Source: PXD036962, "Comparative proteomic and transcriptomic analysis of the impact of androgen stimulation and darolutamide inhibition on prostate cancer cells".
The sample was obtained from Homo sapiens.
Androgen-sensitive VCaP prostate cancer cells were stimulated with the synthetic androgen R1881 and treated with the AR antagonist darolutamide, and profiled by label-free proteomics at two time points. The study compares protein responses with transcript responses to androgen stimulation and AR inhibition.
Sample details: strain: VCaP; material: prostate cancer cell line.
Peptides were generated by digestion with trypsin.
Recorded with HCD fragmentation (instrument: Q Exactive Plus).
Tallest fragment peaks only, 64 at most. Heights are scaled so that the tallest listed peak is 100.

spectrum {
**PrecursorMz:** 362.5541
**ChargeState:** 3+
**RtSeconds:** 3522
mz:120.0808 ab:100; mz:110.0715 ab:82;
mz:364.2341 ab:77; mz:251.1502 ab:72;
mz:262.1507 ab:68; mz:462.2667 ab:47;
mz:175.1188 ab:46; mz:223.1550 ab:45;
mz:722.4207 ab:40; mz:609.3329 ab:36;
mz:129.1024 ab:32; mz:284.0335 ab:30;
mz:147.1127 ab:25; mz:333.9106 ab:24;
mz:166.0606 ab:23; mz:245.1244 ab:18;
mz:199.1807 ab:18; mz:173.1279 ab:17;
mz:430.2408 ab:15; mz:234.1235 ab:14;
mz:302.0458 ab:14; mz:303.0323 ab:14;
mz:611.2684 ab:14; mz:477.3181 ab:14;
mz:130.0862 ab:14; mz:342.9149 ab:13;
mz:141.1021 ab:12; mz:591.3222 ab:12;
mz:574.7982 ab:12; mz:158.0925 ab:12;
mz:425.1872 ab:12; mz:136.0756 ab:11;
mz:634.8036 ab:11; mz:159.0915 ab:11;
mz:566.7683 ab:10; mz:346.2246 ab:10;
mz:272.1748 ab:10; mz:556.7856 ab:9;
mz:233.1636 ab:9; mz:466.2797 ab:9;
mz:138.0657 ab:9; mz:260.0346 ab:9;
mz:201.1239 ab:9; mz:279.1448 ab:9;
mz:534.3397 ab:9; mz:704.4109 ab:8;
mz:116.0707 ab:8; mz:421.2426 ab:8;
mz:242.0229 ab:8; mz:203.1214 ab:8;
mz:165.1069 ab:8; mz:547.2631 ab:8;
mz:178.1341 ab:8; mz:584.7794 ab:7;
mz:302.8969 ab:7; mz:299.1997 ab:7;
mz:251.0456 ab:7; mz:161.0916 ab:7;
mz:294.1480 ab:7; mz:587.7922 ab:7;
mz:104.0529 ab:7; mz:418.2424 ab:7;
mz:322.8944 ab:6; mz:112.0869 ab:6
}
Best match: LIHIFTVSR - secure, 99%
Mass error: +1.1 ppm
Share of listed intensity explained: 60%
Cleavages seen: 6 of 8
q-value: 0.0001
Precursor neutral mass: 1084.640 Da
Residues whose order the peaks leave open: T6-V7
Peak labels: 175.1188: y(1); 262.1507: y(2); 462.2667: y(4); 609.3329: y(5); 722.4207: y(6); 430.2408: y(7)^2+; 364.2341: b(3); 477.3181: b(4); 158.0925: y(1)-NH3; 245.1244: y(2)-NH3; 591.3222: y(5)-H2O; 704.4109: y(6)-H2O; 346.2246: b(3)-H2O; 199.1807: a(2); 173.1279: int. TV-CO; 201.1239: int. TV; 223.1550: int. IH-CO; 251.1502: int. IH; 110.0715: H immonium; 112.0869: R-NH3 immonium; 120.0808: F immonium